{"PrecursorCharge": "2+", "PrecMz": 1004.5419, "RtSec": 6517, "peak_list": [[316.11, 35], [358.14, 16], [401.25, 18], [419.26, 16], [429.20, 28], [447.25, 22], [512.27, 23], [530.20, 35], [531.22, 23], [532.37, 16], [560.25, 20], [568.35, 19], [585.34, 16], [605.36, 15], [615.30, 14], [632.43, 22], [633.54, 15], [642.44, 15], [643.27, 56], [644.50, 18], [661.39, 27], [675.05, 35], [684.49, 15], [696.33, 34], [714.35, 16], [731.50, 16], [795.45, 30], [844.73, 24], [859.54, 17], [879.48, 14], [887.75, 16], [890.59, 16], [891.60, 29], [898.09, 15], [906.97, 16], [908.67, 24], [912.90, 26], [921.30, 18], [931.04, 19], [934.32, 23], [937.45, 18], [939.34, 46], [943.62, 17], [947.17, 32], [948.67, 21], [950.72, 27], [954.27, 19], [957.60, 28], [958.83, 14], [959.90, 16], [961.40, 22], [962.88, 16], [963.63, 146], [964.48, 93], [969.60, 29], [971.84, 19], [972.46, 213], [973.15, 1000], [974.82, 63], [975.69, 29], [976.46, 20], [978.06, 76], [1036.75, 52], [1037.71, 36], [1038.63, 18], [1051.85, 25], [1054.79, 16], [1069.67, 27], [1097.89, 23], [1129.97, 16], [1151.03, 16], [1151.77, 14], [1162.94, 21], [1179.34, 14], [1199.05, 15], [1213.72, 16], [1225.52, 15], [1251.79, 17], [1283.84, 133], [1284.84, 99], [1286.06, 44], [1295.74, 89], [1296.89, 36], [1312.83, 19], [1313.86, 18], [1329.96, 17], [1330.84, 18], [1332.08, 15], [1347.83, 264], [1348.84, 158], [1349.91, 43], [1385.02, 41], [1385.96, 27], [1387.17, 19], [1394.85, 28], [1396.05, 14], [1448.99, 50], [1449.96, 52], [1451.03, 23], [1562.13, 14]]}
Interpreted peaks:
mz,ion
696.33,y(5)
795.45,y(6) +V
908.67,y(7) +L
1036.75,y(8) +K
1347.83,y(11) +PVD
1448.99,y(12) +T
939.34,y(16)^2+
447.25,b(4)
661.39,b(6) +LT
972.46,b(9) +PVD
891.60,y(7)-NH3
429.20,b(4)-H2O
643.27,b(6)-H2O
1295.74,b(12)-NH3
1037.71,y(8) isotope
1296.89,b(12)-NH3 isotope
1348.84,y(11) isotope
1449.96,y(12) isotope
Best match: MPFALTPVDKLVQFM[Oxidation]VR
Chance of being right: 99%
Alternative assignments: -
Monoisotopic mass: 2007.0686 Da
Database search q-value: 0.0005

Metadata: Source organism: Gallus gallus. Experimental condition: strain: Lohmann Tradition laying hens; material: egg vitelline membrane; time: 28 days storage; treatment: storage at 4 °C. The protease used was trypsin. Analysis was carried out on LTQ Orbitrap Velos. Fragment masses are of low resolution, good to about 0.5 m/z.